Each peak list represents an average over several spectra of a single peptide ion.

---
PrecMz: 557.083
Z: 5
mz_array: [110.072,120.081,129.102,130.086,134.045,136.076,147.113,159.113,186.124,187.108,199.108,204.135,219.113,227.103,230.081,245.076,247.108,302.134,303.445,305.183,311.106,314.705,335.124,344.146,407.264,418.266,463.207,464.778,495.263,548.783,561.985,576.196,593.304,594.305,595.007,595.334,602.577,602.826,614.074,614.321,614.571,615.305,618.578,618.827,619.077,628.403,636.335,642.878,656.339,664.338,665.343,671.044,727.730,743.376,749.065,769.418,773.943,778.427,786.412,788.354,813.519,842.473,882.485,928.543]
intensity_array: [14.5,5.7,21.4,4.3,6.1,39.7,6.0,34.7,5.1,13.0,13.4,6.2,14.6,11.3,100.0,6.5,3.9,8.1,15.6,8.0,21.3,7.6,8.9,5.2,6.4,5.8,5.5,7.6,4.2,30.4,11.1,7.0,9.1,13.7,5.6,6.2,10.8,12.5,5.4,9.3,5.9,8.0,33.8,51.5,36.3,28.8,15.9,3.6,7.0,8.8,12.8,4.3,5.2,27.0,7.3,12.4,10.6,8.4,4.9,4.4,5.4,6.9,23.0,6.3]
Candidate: YM(+15.99)PESM(+15.99)DIVHYVDKLDGKPLLTGK
Conf.: 99%
Cleavages seen: 14 of 23
Protein's organism: Escherichia coli
Order not fixed by the main ion series: Y1-M2, P3-E4, S5-M6, D7-I8, Y11-V12, D13-L15, G17-K18, P19-L20
Ion assignments:
147.113,y1 +K
204.135,y2 +G
305.183,y3 +T
418.266,y4 +L
628.403,y6 +PL
314.705,y6(2+)
813.519,y8 +GK
407.264,y8(2+)
928.543,y9 +D
464.778,y9(2+)
642.878,y12(2+) +DKL
773.943,y14(2+) +YV
842.473,y15(2+) +H
561.985,y15(3+)
595.007,y16(3+) +V
671.044,y18(3+) +DI
749.065,y20(3+) +SM(+15.99)
311.106,b2 +YM(+15.99)
129.102,y1-H2O
130.086,y1-NH3
186.124,y2-H2O
187.108,y2-NH3
247.108,b2-CH4SO
576.196,int(PESM(+15.99)D)
110.072,imm. H
136.076,imm. Y
595.334,y16(3+)+i

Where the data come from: Organism: Escherichia coli. How were the ions fragmented? By HCD.